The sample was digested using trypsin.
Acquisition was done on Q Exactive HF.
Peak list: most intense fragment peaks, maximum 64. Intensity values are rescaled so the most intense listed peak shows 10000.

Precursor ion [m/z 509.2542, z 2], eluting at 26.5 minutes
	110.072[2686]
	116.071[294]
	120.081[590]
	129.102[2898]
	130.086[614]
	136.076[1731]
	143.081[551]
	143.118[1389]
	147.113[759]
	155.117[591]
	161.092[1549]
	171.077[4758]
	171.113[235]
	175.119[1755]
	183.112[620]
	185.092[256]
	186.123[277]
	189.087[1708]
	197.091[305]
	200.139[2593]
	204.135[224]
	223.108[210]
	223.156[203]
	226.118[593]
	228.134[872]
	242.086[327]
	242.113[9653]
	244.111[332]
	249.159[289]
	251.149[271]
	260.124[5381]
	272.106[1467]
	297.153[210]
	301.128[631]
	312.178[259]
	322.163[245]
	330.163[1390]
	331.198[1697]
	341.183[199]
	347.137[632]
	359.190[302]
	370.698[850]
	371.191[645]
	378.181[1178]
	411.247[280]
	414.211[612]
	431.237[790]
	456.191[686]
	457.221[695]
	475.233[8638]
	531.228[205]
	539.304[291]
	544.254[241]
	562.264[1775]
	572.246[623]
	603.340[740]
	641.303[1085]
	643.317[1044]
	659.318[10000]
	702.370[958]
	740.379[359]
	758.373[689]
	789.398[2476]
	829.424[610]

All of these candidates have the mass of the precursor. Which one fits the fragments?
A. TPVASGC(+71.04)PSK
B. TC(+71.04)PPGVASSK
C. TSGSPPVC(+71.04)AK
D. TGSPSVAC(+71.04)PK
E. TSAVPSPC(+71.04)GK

Selected: E, TSAVPSPC(+71.04)GK. The matched b and y ions number 3 for A, 1 for B, 3 for C, 1 for D and 11 for E.

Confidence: good
Annotated peaks: 129.102 [y1-H2O] | 130.086 [y1-NH3] | 143.118 [internal AV-CO] | 147.113 [y1] | 161.092 [a2] | 171.077 [b2-H2O] | 171.113 [internal AV] | 185.092 [internal PS] | 186.123 [y2-H2O] | 189.087 [b2] | 204.135 [y2] | 242.113 [b3-H2O] | 244.111 [internal PC(+71.04)-CO] | 260.124 [b3] | 272.106 [internal PC(+71.04)] | 330.163 [y6++] | 331.198 [a4] | 341.183 [b4-H2O] | 359.190 [b4] | 378.181 [y3] | 456.191 [internal PSPC(+71.04)] | 457.221 [y4-H2O] | 475.233 [y4] | 544.254 [y5-H2O] | 562.264 [y5] | 641.303 [y6-H2O] | 659.318 [y6] | 740.379 [y7-H2O] | 829.424 [y8]